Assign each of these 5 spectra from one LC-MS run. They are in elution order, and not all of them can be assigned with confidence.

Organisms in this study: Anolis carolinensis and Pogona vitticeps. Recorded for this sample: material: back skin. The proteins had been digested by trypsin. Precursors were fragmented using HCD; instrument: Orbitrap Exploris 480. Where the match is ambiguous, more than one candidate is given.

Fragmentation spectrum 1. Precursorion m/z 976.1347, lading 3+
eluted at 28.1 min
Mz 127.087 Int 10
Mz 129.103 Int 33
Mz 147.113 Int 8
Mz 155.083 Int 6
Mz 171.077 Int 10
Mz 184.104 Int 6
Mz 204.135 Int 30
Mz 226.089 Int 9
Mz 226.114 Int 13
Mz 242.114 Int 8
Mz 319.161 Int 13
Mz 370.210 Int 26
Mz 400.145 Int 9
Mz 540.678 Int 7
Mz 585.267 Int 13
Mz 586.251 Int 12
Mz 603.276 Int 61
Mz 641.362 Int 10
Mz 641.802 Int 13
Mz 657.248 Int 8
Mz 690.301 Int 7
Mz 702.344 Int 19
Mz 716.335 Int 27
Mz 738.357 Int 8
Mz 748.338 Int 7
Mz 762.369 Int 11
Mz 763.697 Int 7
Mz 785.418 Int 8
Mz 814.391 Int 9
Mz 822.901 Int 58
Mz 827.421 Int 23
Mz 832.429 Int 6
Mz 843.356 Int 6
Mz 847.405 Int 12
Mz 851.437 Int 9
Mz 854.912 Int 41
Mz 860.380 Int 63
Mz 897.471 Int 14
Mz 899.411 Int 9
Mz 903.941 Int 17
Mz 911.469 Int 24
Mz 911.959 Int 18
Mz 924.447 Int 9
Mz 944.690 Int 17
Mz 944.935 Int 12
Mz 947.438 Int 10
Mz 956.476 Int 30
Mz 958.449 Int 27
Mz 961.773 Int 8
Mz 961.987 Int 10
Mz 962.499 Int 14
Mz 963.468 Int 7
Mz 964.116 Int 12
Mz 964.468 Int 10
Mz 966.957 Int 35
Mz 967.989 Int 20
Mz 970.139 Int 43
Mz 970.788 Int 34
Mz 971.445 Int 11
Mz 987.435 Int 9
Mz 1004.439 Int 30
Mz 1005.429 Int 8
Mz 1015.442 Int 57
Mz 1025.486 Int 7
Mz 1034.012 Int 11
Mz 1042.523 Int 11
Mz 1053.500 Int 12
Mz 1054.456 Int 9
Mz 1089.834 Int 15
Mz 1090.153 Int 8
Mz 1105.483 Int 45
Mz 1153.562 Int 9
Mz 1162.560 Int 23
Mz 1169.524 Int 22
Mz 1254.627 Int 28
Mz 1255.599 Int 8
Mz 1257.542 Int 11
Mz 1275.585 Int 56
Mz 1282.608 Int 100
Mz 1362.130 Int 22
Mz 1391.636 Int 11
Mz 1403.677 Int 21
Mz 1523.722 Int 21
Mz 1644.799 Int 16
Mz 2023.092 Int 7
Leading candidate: GSTGEAGRP(ox)GEPGLP(ox)GAKGLTGSP(ox)GSP(ox)GNDGK
How sure: about even
Not ruled out: none in contention
Ion assignments:
b14	1282.608
y9	860.380
y6	603.276
y18++	822.901
b11	1015.442
y14	1275.585
y12	1105.483
prec-H2O+++	970.139
b19++	854.912
y1-H2O	129.103
y11	1004.439
y21++	956.476
y2	204.135
b8	716.335
int P(ox)GAK	370.210
b20++	911.469
b26++	1162.560
b30++	1362.130
b13	1169.524
y15	1403.677
b17	1523.722
y15++	702.344
y18	1644.799
b13++	585.267
y3	319.161
b14++	641.802
y6-NH3	586.251
b17++	762.369
b23++	1034.012
int PG-CO	127.087
int P(ox)G	171.077
b21++	961.987
int P(ox)GND	400.145
b26-H2O++	1153.562
y18-NH3++	814.391
int P(ox)GA	242.114
y1	147.113
b23-NH3++	1025.486
y7	690.301
y9-NH3	843.356
int PG	155.083

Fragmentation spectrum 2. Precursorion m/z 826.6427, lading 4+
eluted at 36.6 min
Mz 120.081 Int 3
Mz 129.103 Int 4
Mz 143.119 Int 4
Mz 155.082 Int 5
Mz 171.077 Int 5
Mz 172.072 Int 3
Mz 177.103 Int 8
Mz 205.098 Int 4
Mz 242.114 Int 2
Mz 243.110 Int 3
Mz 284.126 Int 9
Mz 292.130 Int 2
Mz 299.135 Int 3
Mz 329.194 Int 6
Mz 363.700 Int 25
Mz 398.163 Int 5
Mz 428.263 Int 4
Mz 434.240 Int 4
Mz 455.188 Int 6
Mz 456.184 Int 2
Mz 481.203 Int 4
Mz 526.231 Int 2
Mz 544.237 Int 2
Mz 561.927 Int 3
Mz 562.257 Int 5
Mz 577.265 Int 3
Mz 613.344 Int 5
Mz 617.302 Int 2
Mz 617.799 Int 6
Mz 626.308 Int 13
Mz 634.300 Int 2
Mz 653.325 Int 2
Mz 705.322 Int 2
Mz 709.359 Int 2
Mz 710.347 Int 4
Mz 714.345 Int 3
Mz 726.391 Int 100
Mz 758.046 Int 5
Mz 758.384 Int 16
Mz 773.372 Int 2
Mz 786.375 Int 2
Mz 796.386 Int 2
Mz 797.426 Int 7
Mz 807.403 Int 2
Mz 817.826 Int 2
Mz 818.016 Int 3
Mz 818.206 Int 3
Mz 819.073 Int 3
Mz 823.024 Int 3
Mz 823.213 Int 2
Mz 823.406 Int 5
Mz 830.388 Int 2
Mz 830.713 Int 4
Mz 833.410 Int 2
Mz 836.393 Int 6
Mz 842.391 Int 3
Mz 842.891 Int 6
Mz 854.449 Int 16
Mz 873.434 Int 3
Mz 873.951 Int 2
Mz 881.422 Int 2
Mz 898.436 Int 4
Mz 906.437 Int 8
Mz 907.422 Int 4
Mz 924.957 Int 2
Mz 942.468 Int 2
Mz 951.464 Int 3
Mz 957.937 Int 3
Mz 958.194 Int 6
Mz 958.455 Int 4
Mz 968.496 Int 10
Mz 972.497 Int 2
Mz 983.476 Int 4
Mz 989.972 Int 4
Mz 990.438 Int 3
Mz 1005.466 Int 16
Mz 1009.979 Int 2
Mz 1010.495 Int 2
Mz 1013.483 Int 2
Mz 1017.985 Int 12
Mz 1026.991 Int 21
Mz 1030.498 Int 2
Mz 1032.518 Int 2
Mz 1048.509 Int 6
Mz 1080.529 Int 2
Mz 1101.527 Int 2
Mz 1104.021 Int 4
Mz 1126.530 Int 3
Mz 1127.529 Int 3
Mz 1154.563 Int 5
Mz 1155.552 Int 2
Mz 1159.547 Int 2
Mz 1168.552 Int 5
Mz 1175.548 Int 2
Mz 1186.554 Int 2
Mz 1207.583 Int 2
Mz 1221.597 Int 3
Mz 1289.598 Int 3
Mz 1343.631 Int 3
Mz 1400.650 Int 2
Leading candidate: GFSGLDGAKGDP(ox)GPAGPKGEPGSPGENGAP(ox)GQVGPR
How sure: less likely
Not ruled out: GFSGLDGAKGDPGP(ox)AGPKGEPGSPGENGAP(ox)GQVGPR [less likely]
Ion assignments for the first candidate:
y7	726.391
y7++	363.700
b23++	1026.991
b11	1005.466
y9	854.449
y13++	626.308
b23-H2O++	1017.985
y10	968.496
int GEP	284.126
b20++	906.437
a2	177.103
y8	797.426
b28+++	836.393
y3	329.194
int PGENG	455.188
y13-NH3++	617.799
int GP	155.082
y6	613.344
int P(ox)G	171.077
b26++	1168.552
y12	1154.563
y4	428.263
b2	205.098
y23+++	710.347
b22++	983.476
b25++	1104.021
int P(ox)GQ	299.135
b29++	1289.598
b15	1343.631
int NG	172.072
immonium F	120.081
y10-NH3	951.464
b6	577.265
int NGA	243.110
b13	1175.548
b8	705.322
y7-NH3	709.359
int PGENGA	526.231
b26-H2O++	1159.547
int PGS	242.114
b16	1400.650
y26++	1207.583
b3	292.130
b9	833.410
y13-H2O++	617.302

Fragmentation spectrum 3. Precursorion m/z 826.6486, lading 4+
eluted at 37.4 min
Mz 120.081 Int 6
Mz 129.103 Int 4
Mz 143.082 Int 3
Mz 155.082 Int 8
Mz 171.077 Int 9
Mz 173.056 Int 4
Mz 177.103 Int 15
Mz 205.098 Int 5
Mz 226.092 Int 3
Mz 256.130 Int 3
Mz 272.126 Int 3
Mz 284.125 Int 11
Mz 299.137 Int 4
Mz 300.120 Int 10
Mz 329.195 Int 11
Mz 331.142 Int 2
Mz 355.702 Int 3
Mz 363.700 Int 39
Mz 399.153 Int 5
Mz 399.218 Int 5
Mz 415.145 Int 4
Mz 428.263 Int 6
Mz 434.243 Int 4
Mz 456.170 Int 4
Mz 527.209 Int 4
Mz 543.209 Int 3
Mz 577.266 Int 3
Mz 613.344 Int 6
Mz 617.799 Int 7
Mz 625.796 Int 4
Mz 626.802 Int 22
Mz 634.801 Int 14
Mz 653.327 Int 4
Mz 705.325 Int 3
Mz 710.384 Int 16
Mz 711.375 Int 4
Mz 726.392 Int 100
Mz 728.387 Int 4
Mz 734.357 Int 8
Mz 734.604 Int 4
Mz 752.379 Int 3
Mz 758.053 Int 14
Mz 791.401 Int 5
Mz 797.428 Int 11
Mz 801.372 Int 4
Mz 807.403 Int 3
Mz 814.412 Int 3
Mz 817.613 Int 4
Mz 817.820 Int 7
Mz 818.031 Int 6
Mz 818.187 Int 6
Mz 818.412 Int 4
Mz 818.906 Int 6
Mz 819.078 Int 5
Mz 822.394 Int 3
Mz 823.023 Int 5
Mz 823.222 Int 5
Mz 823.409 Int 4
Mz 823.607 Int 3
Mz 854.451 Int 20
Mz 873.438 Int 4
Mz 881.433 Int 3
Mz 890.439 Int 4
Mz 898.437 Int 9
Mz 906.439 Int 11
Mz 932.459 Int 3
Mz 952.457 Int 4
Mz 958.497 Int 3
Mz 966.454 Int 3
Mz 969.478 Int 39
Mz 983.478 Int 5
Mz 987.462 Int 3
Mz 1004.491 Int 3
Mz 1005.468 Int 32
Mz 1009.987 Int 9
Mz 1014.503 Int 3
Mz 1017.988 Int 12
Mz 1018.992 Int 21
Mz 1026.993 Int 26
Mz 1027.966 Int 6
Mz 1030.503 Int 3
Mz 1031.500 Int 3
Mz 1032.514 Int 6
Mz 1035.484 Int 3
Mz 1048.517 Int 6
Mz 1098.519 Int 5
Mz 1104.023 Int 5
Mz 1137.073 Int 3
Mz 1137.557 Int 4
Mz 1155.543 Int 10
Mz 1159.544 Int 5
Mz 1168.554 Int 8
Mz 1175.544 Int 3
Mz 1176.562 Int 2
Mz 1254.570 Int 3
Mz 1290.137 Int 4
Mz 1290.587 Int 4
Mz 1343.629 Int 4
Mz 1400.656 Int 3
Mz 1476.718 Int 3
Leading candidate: GFSGLDGAKGDP(ox)GPAGPKGEPGSPGENGAP(ox)GQVGPR
How sure: less likely
Not ruled out: none in contention
Ion assignments:
y7	726.392
y7++	363.700
b11	1005.468
b23++	1026.993
y9	854.451
a2	177.103
b23-H2O++	1017.988
y8	797.428
int GEP	284.125
y3	329.195
b20++	906.439
int P(ox)G	171.077
b26++	1168.554
int GP	155.082
y13-NH3++	617.799
immonium F	120.081
y4	428.263
y6	613.344
b2	205.098
b25++	1104.023
b22++	983.478
y8++	399.218
b26-H2O++	1159.544
int P(ox)GQ	299.137
int DG	173.056
b10	890.439
b15	1343.629
b11-H2O	987.462
b6	577.266
b8	705.325
b14-H2O	1254.570
b16	1400.656
int P(ox)G-CO	143.082
b13	1175.544
prec-NH3++++	822.394
b4-H2O	331.142

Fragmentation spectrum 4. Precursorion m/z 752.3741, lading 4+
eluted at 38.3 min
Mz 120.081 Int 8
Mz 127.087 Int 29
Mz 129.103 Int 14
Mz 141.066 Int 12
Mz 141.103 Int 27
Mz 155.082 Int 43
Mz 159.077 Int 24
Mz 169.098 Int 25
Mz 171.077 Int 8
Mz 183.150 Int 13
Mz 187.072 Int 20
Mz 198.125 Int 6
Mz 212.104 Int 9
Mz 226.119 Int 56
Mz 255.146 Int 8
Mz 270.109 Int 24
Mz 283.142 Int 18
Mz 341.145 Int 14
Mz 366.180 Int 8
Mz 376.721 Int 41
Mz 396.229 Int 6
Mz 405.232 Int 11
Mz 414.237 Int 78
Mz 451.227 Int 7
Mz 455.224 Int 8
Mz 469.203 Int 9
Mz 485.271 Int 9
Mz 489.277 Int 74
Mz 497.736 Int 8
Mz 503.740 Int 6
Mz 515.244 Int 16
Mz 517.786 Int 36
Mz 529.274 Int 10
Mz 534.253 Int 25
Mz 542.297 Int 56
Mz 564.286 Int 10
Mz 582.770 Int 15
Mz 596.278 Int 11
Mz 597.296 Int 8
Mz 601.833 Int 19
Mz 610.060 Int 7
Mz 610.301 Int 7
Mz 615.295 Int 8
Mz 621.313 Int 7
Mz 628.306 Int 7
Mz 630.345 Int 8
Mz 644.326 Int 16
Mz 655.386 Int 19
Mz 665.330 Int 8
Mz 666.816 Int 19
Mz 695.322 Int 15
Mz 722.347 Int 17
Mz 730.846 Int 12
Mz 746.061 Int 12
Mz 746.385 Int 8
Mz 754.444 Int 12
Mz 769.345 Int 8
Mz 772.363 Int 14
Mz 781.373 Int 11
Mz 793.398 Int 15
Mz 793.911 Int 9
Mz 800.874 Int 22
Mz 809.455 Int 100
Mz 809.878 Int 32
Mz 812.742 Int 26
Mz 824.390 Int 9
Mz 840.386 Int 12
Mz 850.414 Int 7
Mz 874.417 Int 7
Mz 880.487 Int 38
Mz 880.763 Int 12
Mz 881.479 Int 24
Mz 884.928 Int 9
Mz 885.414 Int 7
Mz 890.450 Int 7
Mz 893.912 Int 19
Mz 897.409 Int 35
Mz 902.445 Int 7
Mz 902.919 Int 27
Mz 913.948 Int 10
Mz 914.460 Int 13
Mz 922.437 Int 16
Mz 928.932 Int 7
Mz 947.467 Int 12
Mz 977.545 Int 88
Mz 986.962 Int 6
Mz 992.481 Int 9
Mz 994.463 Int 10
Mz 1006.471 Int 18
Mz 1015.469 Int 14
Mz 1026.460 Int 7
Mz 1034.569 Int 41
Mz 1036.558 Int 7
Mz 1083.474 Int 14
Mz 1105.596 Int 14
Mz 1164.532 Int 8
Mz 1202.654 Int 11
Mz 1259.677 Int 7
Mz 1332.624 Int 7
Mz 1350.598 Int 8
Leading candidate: GEPGDAGAKGDAGPP(ox)GPAGATGPAGPAGPIGAP(ox)GPK
How sure: more likely than not
Not ruled out: none in contention
Ion assignments:
y9	809.455
y11	977.545
y4	414.237
y11++	489.277
y6	542.297
int AGP	226.119
int PG	155.082
y8++	376.721
y12	1034.569
y10	880.487
y12++	517.786
int PG-CO	127.087
b22++	902.919
int PA-CO	141.103
int PA	169.098
a2	159.077
int PGD	270.109
b2	187.072
b22-H2O++	893.912
y7	655.386
y14++	601.833
b25-H2O++	1006.471
int GPAG	283.142
y1-H2O	129.103
b13	1083.474
b25++	1015.469
b4	341.145
y13	1105.596
b10	840.386
y14	1202.654
y9++	405.232
b11-H2O++	469.203
y5	485.271
y15++	630.345
b16	1350.598
int PAGATG	455.224
int P(ox)G	171.077
y15	1259.677
b12	1026.460
b24++	986.962
y4-H2O	396.229

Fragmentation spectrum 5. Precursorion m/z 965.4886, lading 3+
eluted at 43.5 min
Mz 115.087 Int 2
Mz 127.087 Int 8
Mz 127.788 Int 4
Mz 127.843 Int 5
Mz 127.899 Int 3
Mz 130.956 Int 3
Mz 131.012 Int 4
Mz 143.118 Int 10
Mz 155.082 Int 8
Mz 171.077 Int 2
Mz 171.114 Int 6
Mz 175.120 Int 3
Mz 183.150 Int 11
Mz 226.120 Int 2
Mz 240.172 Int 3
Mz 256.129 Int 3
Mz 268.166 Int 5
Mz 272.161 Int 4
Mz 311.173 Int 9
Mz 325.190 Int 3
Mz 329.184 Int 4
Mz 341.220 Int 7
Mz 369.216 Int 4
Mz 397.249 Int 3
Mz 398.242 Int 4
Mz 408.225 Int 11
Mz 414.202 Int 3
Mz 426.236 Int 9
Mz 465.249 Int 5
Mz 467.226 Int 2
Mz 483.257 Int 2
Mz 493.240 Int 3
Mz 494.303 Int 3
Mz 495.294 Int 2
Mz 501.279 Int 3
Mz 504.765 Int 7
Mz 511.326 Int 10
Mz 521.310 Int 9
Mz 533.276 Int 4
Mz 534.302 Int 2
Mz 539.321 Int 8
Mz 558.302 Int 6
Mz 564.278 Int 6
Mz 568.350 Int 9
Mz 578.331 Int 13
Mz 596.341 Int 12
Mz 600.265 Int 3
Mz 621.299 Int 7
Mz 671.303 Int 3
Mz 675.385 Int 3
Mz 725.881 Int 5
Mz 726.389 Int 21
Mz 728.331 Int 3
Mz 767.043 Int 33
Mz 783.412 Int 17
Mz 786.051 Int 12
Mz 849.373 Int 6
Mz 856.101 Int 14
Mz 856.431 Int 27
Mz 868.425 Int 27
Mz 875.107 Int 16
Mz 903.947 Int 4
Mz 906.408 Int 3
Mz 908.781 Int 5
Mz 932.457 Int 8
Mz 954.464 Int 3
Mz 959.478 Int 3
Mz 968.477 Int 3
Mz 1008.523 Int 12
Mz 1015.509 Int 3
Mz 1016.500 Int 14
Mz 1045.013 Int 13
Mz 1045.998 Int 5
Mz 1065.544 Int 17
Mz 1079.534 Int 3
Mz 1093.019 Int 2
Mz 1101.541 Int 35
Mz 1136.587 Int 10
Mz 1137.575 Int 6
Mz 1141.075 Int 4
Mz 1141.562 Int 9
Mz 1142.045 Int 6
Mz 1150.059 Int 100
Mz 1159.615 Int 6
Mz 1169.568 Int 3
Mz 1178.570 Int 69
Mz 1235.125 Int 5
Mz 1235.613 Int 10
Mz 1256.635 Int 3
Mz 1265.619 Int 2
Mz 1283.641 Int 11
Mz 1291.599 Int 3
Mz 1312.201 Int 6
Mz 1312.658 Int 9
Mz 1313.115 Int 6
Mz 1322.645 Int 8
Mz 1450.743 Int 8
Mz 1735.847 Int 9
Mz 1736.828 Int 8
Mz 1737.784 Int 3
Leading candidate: GLTGPIGPP(ox)GPAGAP(ox)GDKGEAGPQGPAGPTGAR
How sure: more likely than not
Not ruled out: none in contention
Ion assignments:
y26++	1150.059
y27++	1178.570
y25++	1101.541
y19++	868.425
y8	726.389
y9	783.412
y12	1065.544
y30+++	875.107
y23++	1016.500
y24++	1045.013
b7-H2O	578.331
b7	596.341
y11	1008.523
y29++	1283.641
b5-H2O	408.225
a2	143.118
y13	1136.587
a6	511.326
y26-NH3++	1141.562
a7	568.350
b5	426.236
b6-H2O	521.310
b4-H2O	311.173
y19	1735.847
y16	1450.743
int GP-CO	127.087
y21++	932.457
y15	1322.645
b6	539.321
int GP	155.082
y11++	504.765
b14	1159.615
y6	558.302
b2	171.114
int GPI	268.166
y28++	1235.125
y16++	725.881
y31+++	908.781
b4	329.184
a5	398.242
y20++	903.947
y12++	533.276
int LTGP	369.216
b3	272.161
prec-H2O+++	959.478
y1	175.120
y27-H2O++	1169.568
int GPIG	325.190
b8-H2O	675.385
int TGP	256.129
y5	501.279
int P(ox)GDK	414.202
int P(ox)GDKGE	600.265
int PP(ox)GPAG	493.240
int PQ	226.120
y14	1265.619
int P(ox)GPAGA	467.226
y25-NH3++	1093.019
int P(ox)G	171.077